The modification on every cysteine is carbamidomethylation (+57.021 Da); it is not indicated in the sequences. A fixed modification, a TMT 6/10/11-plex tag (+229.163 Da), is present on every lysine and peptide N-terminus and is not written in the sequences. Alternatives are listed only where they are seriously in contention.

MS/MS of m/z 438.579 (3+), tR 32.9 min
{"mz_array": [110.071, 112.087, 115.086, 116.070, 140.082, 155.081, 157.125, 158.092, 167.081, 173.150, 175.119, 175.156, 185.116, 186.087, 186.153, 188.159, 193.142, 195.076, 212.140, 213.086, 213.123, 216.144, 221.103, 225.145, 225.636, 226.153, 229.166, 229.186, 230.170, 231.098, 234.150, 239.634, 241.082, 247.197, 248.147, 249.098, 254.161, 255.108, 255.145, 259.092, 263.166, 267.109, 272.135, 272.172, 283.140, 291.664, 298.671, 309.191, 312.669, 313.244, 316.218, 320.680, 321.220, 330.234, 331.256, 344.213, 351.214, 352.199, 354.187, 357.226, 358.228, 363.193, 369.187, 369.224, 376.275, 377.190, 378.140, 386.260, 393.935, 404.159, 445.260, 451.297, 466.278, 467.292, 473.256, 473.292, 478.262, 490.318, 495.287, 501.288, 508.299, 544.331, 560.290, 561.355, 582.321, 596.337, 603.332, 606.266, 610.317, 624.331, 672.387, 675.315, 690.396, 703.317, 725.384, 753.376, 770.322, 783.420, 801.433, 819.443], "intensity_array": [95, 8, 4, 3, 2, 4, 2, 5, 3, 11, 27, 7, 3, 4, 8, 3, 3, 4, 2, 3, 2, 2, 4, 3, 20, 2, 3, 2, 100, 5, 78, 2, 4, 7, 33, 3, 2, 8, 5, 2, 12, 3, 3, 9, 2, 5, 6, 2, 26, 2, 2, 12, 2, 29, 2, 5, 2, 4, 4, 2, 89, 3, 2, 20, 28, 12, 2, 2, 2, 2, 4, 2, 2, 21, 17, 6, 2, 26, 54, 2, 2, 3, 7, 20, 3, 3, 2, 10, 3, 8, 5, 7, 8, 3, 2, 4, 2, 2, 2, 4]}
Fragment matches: 376.275 = y1 +K, 490.318 = y2 +N, 561.355 = y3 +A, 690.396 = y4 +E, 819.443 = y5 +E, 358.228 = b1 +Q, 495.287 = b2 +H, 248.147 = b2^2, 624.331 = b3 +E, 312.669 = b3^2, 753.376 = b4 +E, 377.190 = b4^2, 473.292 = y2-17, 544.331 = y3-17, 672.387 = y4-18, 801.433 = y5-18, 478.262 = b2-17, 239.634 = b2-17^2, 330.234 = a1, 467.292 = a2, 596.337 = a3, 158.092 = AN-28 internal, 186.087 = AN internal, 231.098 = EE-28 internal, 241.082 = EE-18 internal, 249.098 = HE-18 internal, 259.092 = EE internal, 267.109 = HE internal, 110.071 = H immonium, 230.170 = intact tag
Putative peptide: QHEEANK (0.99)
Chemical formula: C50[13C]8H94N14[15N]2O18; Bonds covered: 6 of 6; From protein: PC4 and SFRS1-interacting protein (PSIP1, O75475); Protein positions: 449-455; Protein's organism: Homo sapiens; Observed mass: 1312.715 Da; Order taken from the database: none

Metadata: The sample originates from Homo sapiens. Experimental condition: strain: KKU-055; material: biliary tract cancer cells; extract: whole proteome. The proteins underwent trypsin digestion. The instrument was Q Exactive.